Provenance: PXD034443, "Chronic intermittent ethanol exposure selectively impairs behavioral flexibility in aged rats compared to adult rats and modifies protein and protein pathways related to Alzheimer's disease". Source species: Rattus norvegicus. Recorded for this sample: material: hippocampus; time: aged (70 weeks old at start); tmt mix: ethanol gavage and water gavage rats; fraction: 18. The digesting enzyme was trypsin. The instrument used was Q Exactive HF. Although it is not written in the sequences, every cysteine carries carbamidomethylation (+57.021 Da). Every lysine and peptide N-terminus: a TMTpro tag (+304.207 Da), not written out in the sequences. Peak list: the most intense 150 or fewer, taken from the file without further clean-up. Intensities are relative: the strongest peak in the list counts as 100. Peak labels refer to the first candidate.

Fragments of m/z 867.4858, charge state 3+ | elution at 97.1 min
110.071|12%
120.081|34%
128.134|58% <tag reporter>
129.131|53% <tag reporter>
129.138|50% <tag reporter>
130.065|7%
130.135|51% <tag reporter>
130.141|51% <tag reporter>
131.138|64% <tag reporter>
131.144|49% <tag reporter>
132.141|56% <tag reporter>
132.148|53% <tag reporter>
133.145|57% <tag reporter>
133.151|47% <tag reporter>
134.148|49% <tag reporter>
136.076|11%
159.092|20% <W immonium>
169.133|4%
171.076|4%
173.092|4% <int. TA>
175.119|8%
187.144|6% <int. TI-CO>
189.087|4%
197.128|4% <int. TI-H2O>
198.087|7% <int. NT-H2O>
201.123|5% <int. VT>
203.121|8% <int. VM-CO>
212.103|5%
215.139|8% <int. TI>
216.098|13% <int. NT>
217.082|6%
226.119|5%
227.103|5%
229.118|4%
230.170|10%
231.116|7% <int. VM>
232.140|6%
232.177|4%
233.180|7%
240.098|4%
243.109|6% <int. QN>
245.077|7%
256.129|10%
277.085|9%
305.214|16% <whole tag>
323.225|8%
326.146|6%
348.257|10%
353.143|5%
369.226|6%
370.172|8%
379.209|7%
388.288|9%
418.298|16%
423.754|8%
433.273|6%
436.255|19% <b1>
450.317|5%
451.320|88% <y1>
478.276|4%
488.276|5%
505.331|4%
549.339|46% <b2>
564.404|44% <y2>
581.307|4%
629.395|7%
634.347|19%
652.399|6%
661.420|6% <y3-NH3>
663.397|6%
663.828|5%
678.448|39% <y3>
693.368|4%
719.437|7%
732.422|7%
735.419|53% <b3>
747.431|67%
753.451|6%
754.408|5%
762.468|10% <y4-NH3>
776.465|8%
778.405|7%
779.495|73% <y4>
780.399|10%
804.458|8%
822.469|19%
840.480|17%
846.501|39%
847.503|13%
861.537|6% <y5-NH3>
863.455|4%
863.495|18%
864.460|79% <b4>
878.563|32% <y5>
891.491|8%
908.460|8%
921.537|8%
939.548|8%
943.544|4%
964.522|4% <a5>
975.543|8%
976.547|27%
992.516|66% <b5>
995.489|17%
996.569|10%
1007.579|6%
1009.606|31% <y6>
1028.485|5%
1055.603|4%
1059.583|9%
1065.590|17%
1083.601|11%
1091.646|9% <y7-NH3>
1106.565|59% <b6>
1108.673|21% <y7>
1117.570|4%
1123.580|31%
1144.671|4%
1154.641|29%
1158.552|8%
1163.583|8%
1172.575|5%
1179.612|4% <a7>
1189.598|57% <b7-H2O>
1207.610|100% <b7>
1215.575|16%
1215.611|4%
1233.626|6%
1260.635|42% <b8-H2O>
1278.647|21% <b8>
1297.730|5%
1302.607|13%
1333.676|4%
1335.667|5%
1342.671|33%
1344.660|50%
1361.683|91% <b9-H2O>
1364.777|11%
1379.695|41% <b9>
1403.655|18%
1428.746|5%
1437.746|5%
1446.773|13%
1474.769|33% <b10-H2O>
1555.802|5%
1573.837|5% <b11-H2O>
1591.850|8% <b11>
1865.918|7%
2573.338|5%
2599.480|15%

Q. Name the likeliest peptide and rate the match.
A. MIWEQNTATIVMVTNLK
Confidence in the match: 99%

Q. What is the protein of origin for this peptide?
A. Receptor-type tyrosine-protein phosphatase alpha (Ptpra, Q03348), residues 321 to 337; number of other genes with the same peptide: 2.

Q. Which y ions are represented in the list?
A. y1, y2, y3, y4, y5, y6 and y7.